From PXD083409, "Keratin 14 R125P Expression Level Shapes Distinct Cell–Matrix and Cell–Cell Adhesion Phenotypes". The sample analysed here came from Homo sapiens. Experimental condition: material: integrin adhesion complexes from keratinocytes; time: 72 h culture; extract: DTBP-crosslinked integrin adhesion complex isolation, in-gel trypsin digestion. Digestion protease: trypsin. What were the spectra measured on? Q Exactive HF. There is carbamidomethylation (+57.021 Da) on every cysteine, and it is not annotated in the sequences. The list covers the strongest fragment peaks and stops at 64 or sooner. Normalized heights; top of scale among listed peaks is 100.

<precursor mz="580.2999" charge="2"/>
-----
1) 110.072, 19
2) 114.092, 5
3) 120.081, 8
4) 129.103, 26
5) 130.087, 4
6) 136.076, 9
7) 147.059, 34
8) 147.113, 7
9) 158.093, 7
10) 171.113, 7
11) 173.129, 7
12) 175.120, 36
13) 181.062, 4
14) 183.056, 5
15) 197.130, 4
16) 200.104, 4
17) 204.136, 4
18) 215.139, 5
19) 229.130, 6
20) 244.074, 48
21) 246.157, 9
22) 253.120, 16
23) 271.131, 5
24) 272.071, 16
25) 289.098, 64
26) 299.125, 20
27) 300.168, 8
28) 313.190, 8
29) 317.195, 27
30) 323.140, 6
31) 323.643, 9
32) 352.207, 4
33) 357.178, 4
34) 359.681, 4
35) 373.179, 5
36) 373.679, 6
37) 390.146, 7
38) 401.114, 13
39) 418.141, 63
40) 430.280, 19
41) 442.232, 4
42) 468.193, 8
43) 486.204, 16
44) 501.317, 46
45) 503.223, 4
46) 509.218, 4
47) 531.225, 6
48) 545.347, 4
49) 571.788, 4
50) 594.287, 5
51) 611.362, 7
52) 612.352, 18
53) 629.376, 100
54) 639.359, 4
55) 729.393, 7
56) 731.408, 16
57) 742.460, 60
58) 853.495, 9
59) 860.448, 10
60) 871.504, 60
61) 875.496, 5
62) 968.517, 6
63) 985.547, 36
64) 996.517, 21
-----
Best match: (carb)-MNEIQAIAAR, probability 80%
Assignments: y1 (175.120) | y2 (246.157) | y3 (317.195) | y4 (430.280) | y5 (501.317) | y6 (629.376) | y7 (742.460) | y8 (871.504) | y9 (985.547) | b2 (289.098) | b3 (418.141) | b4 (531.225) | y1-NH3 (158.093) | y2-NH3 (229.130) | y3-NH3 (300.168) | y6-NH3 (612.352) | y8-H2O (853.495) | y9-NH3 (968.517) | b2-NH3 (272.071) | b3-NH3 (401.114) | a1 (147.059) | a3 (390.146) | parent-NH3^2+ (571.788) | internal-QA (200.104) | internal-IQA (313.190) | internal-NEI (357.178) | internal-EIQA (442.232)